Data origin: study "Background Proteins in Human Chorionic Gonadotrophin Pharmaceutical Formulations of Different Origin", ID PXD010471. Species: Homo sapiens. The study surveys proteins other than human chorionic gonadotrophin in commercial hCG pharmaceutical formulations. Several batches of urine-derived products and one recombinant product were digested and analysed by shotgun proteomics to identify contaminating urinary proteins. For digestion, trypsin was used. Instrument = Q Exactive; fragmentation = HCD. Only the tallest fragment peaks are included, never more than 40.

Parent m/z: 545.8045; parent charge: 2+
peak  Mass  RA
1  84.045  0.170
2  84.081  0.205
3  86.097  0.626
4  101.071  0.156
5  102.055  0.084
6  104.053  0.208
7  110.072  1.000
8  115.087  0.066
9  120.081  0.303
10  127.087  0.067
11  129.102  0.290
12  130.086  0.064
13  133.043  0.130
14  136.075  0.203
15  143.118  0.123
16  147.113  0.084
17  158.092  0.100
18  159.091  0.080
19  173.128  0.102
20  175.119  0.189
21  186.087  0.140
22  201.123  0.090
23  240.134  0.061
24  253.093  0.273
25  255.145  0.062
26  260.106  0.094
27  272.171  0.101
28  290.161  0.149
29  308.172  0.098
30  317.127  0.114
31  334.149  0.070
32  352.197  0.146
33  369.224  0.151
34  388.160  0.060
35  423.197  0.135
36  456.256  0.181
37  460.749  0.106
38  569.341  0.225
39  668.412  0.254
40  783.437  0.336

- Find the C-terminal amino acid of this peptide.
  Arginine [R].

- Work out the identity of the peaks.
  175.119 [y1 +R], 272.171 [y2 +P], 369.224 [y3 +P], 456.256 [y4 +S], 569.341 [y5 +L], 668.412 [y6 +V], 783.437 [y7 +D], 460.749 [y8^2 +H], 308.172 [b3 +GLH], 423.197 [b4 +D], 158.092 [y1-NH3], 255.145 [y2-NH3], 352.197 [y3-NH3], 290.161 [b3-H2O], 143.118 [a2], 173.128 [internal-LS-CO], 201.123 [internal-LS], 253.093 [internal-HD], 86.097 [imm L/I], 110.072 [imm H]

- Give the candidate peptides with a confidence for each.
  GLHDVLSPPR, confident

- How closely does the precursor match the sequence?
  Referenced to the computed m/z of 545.8038, the error is +1.2 ppm.

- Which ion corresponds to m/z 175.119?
  The signal at m/z 175.119 is annotated y1: the last residue (R), charge 1+.

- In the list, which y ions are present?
  y1, y2, y3, y4, y5, y6, y7 and y8.